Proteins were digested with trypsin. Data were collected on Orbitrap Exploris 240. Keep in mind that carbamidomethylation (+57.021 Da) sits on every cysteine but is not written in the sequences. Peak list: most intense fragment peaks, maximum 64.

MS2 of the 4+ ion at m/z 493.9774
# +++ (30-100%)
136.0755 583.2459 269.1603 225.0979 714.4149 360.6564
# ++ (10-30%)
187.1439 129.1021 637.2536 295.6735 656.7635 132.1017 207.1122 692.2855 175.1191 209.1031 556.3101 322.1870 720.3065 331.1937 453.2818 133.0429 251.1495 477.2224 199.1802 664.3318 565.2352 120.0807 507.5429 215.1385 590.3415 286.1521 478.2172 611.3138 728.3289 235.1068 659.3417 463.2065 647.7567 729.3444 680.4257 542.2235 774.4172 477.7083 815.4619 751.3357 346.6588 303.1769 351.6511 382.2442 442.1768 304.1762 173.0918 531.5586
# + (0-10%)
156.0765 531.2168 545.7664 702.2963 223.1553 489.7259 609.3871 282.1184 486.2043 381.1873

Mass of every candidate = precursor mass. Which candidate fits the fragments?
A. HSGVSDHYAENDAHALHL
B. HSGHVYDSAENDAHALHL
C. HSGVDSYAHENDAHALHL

The answer is HSGVSDHYAENDAHALHL, option A. b and y ions matched in the spectrum: 20 for A, 17 for B and 17 for C.

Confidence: almost certain
Peak identities: y1 132.1017, imm(Y) 136.0755, int. YA-CO 207.1122, int. AH 209.1031, b2 225.0979, int. YA 235.1068, y2-H2O 251.1495, y2 269.1603, b3 282.1184, y5++ 295.6735, int. HAL 322.1870, y6++ 331.1937, b7-H2O++ 351.6511, b7++ 360.6564, b4 381.1873, y3 382.2442, y4 453.2818, b9++ 477.7083, p-NH3++++ 489.7259, b14+++ 507.5429, b15+++ 531.2168, b10++ 542.2235, y10++ 545.7664, b6-H2O 565.2352, b6 583.2459, y5 590.3415, b12-H2O++ 647.7567, b12++ 656.7635, b13++ 692.2855, b7-H2O 702.2963, b7 720.3065